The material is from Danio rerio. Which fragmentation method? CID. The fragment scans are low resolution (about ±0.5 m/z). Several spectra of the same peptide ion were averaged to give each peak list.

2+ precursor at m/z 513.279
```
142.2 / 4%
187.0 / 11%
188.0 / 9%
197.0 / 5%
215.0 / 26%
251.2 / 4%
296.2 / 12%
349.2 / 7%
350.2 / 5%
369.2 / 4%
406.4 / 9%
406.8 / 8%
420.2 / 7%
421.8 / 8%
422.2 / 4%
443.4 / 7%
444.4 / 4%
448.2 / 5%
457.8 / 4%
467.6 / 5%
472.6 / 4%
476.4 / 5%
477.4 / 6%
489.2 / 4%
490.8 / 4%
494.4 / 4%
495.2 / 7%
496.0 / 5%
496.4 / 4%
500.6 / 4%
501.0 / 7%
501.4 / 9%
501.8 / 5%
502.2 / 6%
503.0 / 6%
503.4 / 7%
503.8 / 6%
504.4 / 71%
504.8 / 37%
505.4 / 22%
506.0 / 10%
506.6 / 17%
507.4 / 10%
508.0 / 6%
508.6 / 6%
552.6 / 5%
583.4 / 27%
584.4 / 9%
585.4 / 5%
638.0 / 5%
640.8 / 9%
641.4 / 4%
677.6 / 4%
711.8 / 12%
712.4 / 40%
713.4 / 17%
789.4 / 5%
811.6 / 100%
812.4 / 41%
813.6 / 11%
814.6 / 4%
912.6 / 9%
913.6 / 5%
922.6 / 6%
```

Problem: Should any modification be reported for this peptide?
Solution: Modifications to report: none.

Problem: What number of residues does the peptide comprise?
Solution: Residues: 9.

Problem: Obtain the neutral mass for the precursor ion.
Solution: The calculation (m/z − 1.00728) × 2 returns 1024.543 Da.

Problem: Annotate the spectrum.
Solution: y7 = 811.6, precursor-H2O++ = 504.4, y7 isotope = 812.4, y6 = 712.4, y5 = 583.4, b2 = 215.0, y6 isotope = 713.4, b3-H2O = 296.2, y5 isotope = 584.4, y8 = 912.6, y7++ = 406.4, y3 = 349.2, b4 = 443.4, y4 = 420.2, y8 isotope = 913.6, b6 = 677.6

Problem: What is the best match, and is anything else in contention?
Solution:
1) ITVEYATTK: 0.99

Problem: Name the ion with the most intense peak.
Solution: Peak at m/z 811.6, assigned y7: the last 7 residues (VEYATTK), charge 1+.

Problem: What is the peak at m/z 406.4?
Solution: The m/z 406.4 peak is y7++, meaning the last 7 residues (VEYATTK), charge 2+.